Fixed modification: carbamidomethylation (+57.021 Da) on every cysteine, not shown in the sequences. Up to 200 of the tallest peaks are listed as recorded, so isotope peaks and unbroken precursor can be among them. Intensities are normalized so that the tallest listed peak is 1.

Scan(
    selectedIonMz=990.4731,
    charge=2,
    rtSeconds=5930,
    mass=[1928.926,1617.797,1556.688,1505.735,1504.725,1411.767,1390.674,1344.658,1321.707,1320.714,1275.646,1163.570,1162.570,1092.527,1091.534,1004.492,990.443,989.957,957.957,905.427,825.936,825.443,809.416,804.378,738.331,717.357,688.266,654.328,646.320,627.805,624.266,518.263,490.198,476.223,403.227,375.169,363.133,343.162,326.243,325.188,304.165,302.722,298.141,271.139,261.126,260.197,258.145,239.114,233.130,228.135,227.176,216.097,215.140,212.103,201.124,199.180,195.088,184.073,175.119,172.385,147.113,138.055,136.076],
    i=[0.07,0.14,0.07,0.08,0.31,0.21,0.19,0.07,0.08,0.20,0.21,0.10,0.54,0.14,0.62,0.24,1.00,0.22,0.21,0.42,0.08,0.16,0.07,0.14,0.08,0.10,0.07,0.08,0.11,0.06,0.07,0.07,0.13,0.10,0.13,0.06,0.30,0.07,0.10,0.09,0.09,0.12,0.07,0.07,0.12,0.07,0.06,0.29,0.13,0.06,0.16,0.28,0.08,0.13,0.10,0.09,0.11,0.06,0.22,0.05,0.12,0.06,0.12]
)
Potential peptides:
1. SQM[+15.9949]LNDLASVTSAQDVER, 0.99
PTMs: oxidation on M3 | Mass error: +2.6 ppm | Matched intensity: 54% | Bond coverage: 16 of 17 | Order taken from the database: S1-Q2
Labelled peaks:
y10: 1091.534
y11: 1162.570
y8: 905.427
y14: 1504.725
b3: 363.133
b2: 216.097
y9: 1004.492
y1: 175.119
y12: 1275.646
y13: 1390.674
y15: 1617.797
y7: 804.378
int. M[+15.9949]L-28: 233.130
int. M[+15.9949]LND: 490.198
y3: 403.227
int. M[+15.9949]L: 261.126
y5: 646.320
y6: 717.357
y11+i: 1163.570
b4: 476.223
int. VT: 201.124
y2: 304.165
y14+i: 1505.735
b6-17: 688.266
y4: 518.263
int. LND: 343.162
y15^2: 809.416
int. M[+15.9949]LN: 375.169
int. ASV: 258.145
int. LN: 228.135

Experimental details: Species listed for the study: Caenorhabditis elegans and Homo sapiens. The digestion used trypsin. Fragment spectra were generated by HCD and measured on Q Exactive HF.